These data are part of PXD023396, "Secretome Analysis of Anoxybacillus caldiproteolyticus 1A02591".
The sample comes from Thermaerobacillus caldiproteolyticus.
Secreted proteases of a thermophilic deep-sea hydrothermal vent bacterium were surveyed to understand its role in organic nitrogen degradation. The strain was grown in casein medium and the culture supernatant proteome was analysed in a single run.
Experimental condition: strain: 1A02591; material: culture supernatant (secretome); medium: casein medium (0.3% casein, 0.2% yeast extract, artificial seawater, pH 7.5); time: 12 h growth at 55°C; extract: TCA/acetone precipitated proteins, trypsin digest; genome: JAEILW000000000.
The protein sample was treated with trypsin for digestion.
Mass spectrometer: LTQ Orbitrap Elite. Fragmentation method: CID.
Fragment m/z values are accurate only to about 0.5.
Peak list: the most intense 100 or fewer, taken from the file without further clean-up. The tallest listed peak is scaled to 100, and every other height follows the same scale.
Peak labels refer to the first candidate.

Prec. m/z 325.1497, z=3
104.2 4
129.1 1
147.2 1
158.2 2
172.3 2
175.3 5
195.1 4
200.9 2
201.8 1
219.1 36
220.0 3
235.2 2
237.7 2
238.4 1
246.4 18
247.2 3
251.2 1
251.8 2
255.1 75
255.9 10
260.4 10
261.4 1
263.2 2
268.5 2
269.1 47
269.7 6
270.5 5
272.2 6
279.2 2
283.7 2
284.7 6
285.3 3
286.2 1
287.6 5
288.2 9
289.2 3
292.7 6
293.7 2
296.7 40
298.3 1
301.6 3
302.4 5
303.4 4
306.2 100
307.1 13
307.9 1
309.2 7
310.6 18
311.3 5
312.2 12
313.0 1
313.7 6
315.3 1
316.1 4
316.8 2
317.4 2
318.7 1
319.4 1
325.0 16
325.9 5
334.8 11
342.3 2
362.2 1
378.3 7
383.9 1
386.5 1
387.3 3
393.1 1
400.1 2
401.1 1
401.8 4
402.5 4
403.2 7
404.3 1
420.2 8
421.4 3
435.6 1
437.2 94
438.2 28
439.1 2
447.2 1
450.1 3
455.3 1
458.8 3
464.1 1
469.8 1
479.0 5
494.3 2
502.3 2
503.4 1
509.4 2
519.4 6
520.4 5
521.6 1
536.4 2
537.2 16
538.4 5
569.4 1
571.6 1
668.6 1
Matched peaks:
260.4,b5-H2O^2 or y4-NH3^2
269.1,b5^2 or y4^2
288.2,y2-H2O
306.2,y2
309.2,b3
334.8,b6^2
400.1,b7^2
401.8,y6^2
437.2,y3
458.8,y7^2
536.4,y4
537.2,b5
538.4,b5 iso1
Peptide call: GNHEVMMR, 0.99
Chemical formula: C38H64N14O12S2 | Calculated monoisotopic mass: 972.4270 Da | Precursor error: +0.3 ppm | Share of listed intensity explained: 40% | Taxon: Thermaerobacillus caldiproteolyticus | Neutral mass: 972.427 Da